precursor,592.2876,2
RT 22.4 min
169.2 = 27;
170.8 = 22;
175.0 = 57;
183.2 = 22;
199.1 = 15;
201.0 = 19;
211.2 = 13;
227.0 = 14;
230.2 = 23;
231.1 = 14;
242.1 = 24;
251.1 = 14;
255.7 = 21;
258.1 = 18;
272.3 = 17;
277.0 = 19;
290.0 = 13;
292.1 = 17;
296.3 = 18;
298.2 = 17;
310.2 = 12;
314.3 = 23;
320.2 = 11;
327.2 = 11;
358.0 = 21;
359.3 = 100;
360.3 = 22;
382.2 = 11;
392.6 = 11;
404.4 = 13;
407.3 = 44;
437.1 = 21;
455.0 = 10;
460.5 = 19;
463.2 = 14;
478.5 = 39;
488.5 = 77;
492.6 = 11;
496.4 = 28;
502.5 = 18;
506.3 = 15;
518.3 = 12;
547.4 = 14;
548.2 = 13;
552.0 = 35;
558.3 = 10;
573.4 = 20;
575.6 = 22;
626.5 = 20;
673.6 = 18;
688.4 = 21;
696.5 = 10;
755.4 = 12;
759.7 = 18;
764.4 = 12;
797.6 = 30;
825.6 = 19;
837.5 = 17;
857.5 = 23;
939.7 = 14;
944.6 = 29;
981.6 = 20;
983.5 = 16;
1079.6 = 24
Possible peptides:
1. SSYSALSEPSR | 90%
Mods: none
Precursor error: +7.6 ppm
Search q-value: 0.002
Organism: Mus musculus
Termini: one end was not made by the enzyme
Order not shown by the fragments: S1-A5, L6-S7, P9-R11
Fragment annotation:
  175.0 b2 or y1
  310.2 a3
  320.2 b3-H2O
  359.3 y3
  360.3 y3 13C
  407.3 b4-H2O
  488.5 y4
  496.4 b5 or y9-H2O²⁺
  558.3 y5-NH3
  688.4 y6
  696.5 b7
  825.6 b8
  1079.6 y10-NH3

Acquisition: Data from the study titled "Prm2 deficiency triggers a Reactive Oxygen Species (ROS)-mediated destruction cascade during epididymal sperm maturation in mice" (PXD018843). Species sampled: Mus musculus. Digestion enzyme: trypsin. For these measurements the instrument was LTQ Orbitrap Elite and fragmentation was done by CID. Fragment tolerance: 0.5 m/z.